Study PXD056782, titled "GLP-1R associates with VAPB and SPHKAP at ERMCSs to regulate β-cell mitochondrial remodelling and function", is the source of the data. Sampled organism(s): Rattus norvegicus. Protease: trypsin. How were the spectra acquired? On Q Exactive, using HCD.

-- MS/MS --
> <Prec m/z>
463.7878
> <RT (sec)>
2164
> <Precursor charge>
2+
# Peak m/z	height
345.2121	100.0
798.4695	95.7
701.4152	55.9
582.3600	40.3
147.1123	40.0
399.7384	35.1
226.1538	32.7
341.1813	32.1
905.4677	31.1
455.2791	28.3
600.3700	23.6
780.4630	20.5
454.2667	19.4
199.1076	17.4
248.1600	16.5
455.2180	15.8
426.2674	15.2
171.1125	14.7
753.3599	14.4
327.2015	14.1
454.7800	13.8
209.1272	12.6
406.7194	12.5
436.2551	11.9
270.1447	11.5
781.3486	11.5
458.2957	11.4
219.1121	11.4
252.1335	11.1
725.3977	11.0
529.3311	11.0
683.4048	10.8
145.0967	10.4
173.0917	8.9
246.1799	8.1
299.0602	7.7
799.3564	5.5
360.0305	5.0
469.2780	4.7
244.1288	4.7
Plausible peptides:
#1 KPTAALPTK (confident)
Theoretical neutral mass: 925.5597 Da | Precursor error: +1.5 ppm | Intensity explained: 78% | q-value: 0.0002 | Source protein: Protein deacetylase HDAC6 (Hdac6, A0A8I6GM68) | Position in protein: 911-919 | Taxon: Rattus norvegicus | Precursor neutral mass: 925.561 Da | Residues whose order the peaks leave open: none
Peaks accounted for:
  145.0967 internal-TA-CO
  147.1123 y1
  171.1125 internal-PT-CO
  173.0917 internal-TA
  199.1076 internal-PT
  209.1272 b2-NH3
  226.1538 b2
  244.1288 internal-TAA
  248.1600 y2
  252.1335 internal-PTA-H2O
  270.1447 internal-PTA
  327.2015 b3
  341.1813 internal-PTAA
  345.2121 y3
  399.7384 y8^2+
  454.2667 internal-PTAAL
  454.7800 precursor-H2O^2+
  458.2957 y4
  469.2780 b5
  529.3311 y5
  582.3600 b6
  600.3700 y6
  683.4048 y7-H2O
  701.4152 y7
  780.4630 b8
  798.4695 y8